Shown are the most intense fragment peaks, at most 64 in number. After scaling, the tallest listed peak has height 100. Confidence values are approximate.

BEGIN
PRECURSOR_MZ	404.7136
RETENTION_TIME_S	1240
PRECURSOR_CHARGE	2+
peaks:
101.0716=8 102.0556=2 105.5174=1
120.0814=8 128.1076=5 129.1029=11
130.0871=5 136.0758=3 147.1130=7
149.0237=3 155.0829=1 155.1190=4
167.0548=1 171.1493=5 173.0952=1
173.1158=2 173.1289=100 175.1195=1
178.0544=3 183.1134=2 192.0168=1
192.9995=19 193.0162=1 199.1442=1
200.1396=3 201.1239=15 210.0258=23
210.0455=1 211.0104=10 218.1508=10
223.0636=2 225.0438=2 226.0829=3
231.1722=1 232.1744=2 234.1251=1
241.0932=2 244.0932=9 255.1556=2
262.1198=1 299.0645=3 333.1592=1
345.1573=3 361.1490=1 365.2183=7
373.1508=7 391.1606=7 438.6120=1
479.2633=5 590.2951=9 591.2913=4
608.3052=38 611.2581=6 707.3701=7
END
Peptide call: TVENFAK [confident, 99%]
Mods: none; Monoisotopic mass: 807.4127 Da; Precursor mass error: -0.0 ppm; Bond coverage: 6 of 6; From protein: AAA+ ATPase domain-containing protein (AXG93_146s1020, A0A176W7G6); Position in protein: 677-683; Species: Marchantia polymorpha; Precursor neutral mass: 807.413 Da
Interpreted peaks: 102.0556 = E immonium; 120.0814 = F immonium; 129.1029 = y1-H2O; 130.0871 = y1-NH3; 147.1130 = y1; 173.1289 = a2; 183.1134 = b2-H2O; 200.1396 = y2-H2O; 201.1239 = b2; 218.1508 = y2; 226.0829 = internal-EN-H2O; 234.1251 = internal-NF-CO; 244.0932 = internal-EN; 262.1198 = internal-NF; 333.1592 = internal-NFA; 365.2183 = y3; 373.1508 = internal-ENF-H2O; 391.1606 = internal-ENF; 479.2633 = y4; 590.2951 = y5-H2O; 608.3052 = y5; 707.3701 = y6

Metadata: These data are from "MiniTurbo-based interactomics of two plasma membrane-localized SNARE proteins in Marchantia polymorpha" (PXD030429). Origin (species): Marchantia polymorpha. The digesting enzyme was trypsin. Tandem mass spectra were obtained on Q Exactive by means of HCD fragmentation.